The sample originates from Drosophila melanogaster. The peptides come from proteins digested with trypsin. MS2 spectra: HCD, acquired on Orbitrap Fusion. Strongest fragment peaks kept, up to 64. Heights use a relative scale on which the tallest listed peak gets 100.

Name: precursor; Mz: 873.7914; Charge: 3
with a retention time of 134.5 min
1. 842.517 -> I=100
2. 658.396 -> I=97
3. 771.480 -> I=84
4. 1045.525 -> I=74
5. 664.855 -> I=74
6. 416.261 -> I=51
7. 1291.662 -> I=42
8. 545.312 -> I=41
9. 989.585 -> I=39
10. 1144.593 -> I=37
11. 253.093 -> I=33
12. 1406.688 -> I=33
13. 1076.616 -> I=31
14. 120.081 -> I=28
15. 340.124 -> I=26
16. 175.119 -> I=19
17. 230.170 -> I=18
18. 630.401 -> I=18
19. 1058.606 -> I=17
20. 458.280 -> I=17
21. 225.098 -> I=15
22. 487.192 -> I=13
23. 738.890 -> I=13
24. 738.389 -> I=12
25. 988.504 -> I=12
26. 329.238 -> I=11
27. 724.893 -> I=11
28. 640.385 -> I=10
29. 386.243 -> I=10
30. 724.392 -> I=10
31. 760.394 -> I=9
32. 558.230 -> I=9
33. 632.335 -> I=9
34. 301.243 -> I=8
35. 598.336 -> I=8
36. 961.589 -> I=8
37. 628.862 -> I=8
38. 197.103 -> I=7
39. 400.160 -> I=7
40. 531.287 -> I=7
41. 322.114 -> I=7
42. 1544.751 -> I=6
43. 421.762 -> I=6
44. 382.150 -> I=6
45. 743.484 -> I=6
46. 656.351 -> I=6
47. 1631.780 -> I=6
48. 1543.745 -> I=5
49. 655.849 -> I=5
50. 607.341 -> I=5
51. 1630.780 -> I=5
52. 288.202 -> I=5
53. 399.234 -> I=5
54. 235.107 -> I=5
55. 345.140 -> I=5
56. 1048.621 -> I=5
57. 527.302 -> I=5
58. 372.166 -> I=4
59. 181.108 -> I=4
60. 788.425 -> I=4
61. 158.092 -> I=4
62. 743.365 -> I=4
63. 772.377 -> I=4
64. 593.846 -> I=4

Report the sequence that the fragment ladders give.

At charge 3+, a precursor m/z of 873.7914 gives a neutral mass of 2618.352 Da.

Stepping through the y ions from the C-terminus, beginning from water plus a proton (19.018):
y1 175.119: +156.101 = R
y2 288.202: +113.083 = L/I
y3 416.261: +128.059 = Q
y4 531.287: +115.026 = D
y5 632.335: +101.048 = T
y6 760.394: +128.059 = Q
y8 988.504: +228.110 = maybe D + L/I, or E + V, or M + P; order not shown
y9 1045.525: +57.021 = G
y10 1144.593: +99.068 = V
y11 1291.662: +147.069 = F
y12 1406.688: +115.026 = D
y13 1543.745: +137.057 = H
y14 1630.780: +87.035 = S
Last y ion to whole peptide (MH+): 988.58 = a gap, left open

In the b series, reading runs from the N-terminus and begins at a proton (1.007):
b1 329.238: +328.231 = V with the terminal +229.16
b2 458.280: +129.042 = E
b3 545.312: +87.032 = S
b4 658.396: +113.084 = L/I
b5 771.480: +113.084 = L/I
b6 842.517: +71.037 = A
b7 989.585: +147.068 = F
b8 1076.616: +87.031 = S

The steps fix [TMT6plex]-VESLLAFSHDFVG[gap 228.110]QTDQLR, where a mass stands for residues that they leave open. Leu and Ile weigh the same, so both are written L.

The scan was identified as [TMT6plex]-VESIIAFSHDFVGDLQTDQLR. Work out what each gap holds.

228.110 Da is DL, whose residues add up to 228.111.
Total: 2618.354 Da calculated, 2618.352 Da from the precursor.

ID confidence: almost certain
Matched peaks: 120.081 -> imm F, 158.092 -> y1-NH3, 175.119 -> y1, 197.103 -> internal-SH-CO, 225.098 -> internal-SH, 230.170 -> whole tag, 235.107 -> internal-FS, 253.093 -> internal-HD, 288.202 -> y2, 301.243 -> a1, 322.114 -> internal-SHD-H2O, 329.238 -> b1, 340.124 -> internal-SHD, 345.140 -> internal-QTD, 372.166 -> internal-FSH, 399.234 -> y3-NH3, 400.160 -> internal-HDF, 416.261 -> y3, 458.280 -> b2, 487.192 -> internal-FSHD, 527.302 -> b3-H2O, 531.287 -> y4, 545.312 -> b3, 598.336 -> b9-H2O++, 607.341 -> b9++, 630.401 -> a4, 632.335 -> y5, 640.385 -> b4-H2O, 655.849 -> b10-H2O++, 656.351 -> b10-H2O++ isotope, 658.396 -> b4, 664.855 -> b10++, 738.389 -> b11++, 738.890 -> b11++ isotope, 743.365 -> y6-NH3, 743.484 -> a5, 760.394 -> y6, 771.480 -> b5, 772.377 -> y13++, 842.517 -> b6, 961.589 -> a7, 988.504 -> y8, 989.585 -> b7, 1045.525 -> y9, 1048.621 -> a8, 1058.606 -> b8-H2O, 1076.616 -> b8, 1144.593 -> y10, 1291.662 -> y11, 1406.688 -> y12, 1543.745 -> y13, 1544.751 -> y13 isotope, 1630.780 -> y14, 1631.780 -> y14 isotope